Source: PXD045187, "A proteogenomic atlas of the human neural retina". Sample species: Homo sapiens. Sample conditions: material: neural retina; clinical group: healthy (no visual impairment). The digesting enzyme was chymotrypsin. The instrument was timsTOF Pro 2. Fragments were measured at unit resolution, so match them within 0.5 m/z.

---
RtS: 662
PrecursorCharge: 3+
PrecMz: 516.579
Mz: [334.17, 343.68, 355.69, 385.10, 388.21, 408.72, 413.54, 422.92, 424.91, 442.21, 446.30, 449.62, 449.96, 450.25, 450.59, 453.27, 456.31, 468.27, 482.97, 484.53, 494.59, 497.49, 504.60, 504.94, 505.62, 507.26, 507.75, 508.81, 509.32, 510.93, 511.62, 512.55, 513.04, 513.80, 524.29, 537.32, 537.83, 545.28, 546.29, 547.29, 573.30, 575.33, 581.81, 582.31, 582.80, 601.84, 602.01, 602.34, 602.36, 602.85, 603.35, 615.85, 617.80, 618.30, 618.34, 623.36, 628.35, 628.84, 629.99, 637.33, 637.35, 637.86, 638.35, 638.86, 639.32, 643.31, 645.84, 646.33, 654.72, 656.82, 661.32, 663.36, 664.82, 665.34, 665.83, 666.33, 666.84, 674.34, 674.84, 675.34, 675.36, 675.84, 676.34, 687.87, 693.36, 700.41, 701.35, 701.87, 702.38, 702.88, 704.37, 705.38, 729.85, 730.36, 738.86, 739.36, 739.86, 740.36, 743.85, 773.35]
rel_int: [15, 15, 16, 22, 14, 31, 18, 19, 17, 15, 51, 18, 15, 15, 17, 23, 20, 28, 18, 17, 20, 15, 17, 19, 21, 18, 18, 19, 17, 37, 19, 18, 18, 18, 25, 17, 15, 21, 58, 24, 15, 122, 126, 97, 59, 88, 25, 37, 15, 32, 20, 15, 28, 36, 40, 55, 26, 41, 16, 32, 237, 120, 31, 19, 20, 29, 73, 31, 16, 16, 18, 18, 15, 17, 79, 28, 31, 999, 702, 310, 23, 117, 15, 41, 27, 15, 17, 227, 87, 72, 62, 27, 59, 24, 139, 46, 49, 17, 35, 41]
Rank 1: AEGQARC[+57.0215]AEEARSL
Chance of being right: 99%
Mods: carbamidomethylation on C7 | Intensity explained: 27% | Protein match: Synemin (SYNM, O15061) | Protein positions: 54-67 | Organism: Homo sapiens
Interpreted peaks: y4 = 446.30; y5 = 575.33; y10^2 = 581.81; y12^2 = 674.34; y6 = 704.37; y6 isotope = 705.38; y13^2 = 738.86; b7 = 773.35